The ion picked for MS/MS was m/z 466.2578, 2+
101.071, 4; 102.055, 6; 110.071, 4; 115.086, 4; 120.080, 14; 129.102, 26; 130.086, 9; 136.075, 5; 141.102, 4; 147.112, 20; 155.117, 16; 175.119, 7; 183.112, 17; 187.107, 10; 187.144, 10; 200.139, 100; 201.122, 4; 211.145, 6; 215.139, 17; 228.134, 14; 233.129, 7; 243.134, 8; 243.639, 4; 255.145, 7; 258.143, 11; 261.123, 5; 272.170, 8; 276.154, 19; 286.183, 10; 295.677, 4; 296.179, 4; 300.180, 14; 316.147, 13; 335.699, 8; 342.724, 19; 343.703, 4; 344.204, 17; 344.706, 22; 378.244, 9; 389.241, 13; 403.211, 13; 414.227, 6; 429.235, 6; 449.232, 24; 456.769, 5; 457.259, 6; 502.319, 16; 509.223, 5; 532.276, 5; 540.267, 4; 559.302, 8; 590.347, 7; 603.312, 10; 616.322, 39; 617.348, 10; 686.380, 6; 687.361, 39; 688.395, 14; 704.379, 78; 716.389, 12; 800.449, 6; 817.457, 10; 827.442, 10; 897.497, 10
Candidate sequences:
1. NLSDLLEK: high
Modified residues: none | Error: -1.2 ppm | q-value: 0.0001 | Neutral mass: 930.501 Da
Interpreted peaks: Imm-E at 102.055, y1-H2O at 129.102, y1-NH3 at 130.086, y1 at 147.112, int(LS-H2O) at 183.112, a2 at 200.139, int(LS) at 201.122, int(LE-CO) at 215.139, b2 at 228.134, int(LE) at 243.134, y2-H2O at 258.143, y2 at 276.154, int(LSD) at 316.147, y3 at 389.241, int(LSDL) at 429.235, y4 at 502.319, y5 at 617.348, y6 at 704.379, y7 at 817.457

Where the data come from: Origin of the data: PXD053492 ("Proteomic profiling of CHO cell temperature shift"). Species sampled: Cricetulus griseus. Sample details: strain: CHO-K1 (monoclonal antibody producing); material: cells; medium: SFM-II; treatment: temperature shift to 31 °C. Enzyme used for proteolysis: trypsin. Fragmentation: HCD; instrument: Orbitrap Eclipse.